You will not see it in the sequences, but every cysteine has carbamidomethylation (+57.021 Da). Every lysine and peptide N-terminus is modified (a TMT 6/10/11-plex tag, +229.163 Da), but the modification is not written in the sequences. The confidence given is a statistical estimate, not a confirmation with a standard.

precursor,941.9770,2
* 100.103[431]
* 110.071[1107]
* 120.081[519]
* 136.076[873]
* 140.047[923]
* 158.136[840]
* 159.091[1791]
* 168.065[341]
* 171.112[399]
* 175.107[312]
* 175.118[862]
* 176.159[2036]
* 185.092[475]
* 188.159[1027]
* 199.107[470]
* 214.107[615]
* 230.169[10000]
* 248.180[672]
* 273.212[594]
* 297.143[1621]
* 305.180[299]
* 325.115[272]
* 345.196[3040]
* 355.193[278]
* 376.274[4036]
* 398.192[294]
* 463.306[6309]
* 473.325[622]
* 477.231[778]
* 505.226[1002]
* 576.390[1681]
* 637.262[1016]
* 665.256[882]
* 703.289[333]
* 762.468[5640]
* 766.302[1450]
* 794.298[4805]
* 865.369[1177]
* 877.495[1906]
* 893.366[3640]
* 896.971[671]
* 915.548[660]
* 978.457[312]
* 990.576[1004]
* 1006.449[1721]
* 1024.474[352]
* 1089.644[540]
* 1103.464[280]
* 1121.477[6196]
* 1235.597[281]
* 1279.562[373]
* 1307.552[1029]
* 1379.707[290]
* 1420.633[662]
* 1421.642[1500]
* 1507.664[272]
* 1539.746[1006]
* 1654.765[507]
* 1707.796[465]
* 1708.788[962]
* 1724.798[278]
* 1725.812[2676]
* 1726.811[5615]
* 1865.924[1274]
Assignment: DCCEVIDWISK
Assignment confidence: 99%
Modifications: only the fixed ones
Precursor error: +1.3 ppm
Protein match: Xaa-Pro dipeptidyl-peptidase C-terminal domain-containing protein (NEMVEDRAFT_v1g136834, A7SXL0)
Position in protein: 98-108
Neutral mass: 1881.939 Da
Order not fixed by the main ion series: none
Peak labels:
ion	m/z
W immonium	159.091
intact tag	230.169
b1	345.196
y1	376.274
y2	463.306
a2	477.231
b2	505.226
y3	576.390
a3	637.262
b3	665.256
y4	762.468
a4	766.302
b4	794.298
a5	865.369
y5	877.495
b5	893.366
a6	978.457
y6	990.576
b6	1006.449
y7	1089.644
b7-H2O	1103.464
b7	1121.477
a8	1279.562
b8	1307.552
b9	1420.633
b10	1507.664

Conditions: The sample is from Nematostella vectensis. Sample conditions: material: decellularized mesoglea (extracellular matrix). Digestion protease: trypsin. Mass spectrometer: Q Exactive.